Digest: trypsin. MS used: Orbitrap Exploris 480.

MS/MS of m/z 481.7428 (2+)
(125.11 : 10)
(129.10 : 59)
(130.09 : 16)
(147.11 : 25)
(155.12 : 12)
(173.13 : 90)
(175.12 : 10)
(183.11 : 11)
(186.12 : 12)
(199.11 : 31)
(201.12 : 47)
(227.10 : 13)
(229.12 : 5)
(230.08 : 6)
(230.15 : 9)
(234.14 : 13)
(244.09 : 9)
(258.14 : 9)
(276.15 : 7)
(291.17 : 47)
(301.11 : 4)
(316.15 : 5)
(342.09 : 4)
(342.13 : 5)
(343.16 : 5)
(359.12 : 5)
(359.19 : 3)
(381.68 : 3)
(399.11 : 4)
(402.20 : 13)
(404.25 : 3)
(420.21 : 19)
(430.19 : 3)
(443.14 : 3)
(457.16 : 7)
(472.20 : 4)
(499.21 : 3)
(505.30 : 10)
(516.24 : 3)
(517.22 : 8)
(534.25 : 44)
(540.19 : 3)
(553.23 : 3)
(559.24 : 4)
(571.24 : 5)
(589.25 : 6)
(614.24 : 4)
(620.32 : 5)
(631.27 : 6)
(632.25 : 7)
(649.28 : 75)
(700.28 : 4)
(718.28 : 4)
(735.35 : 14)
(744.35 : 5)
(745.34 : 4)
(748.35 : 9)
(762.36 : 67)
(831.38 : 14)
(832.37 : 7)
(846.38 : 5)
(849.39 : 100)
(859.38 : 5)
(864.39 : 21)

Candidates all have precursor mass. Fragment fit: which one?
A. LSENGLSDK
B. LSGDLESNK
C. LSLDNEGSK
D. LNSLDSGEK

C, peptide LSLDNEGSK. Matched fragment ions of the b and y series: 5 for A, 6 for B, 10 for C and 5 for D.

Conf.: 99%
Fragment ions: y1-H2O 129.10, y1-NH3 130.09, y1 147.11, a2 173.13, b2-H2O 183.11, b2 201.12, internal LD 229.12, internal DN 230.08, y2 234.14, internal NE 244.09, y3 291.17, internal NEG 301.11, internal SLD 316.15, internal LDN 343.16, internal DNE 359.12, y7++ 381.68, y4-H2O 402.20, y4 420.21, internal SLDN 430.19, internal LDNE 472.20, y5-H2O 516.24, y5-NH3 517.22, y5 534.25, y6-H2O 631.27, y6-NH3 632.25, y6 649.28, y7-H2O 744.35, y7-NH3 745.34, y7 762.36, y8-H2O 831.38, y8-NH3 832.37, y8 849.39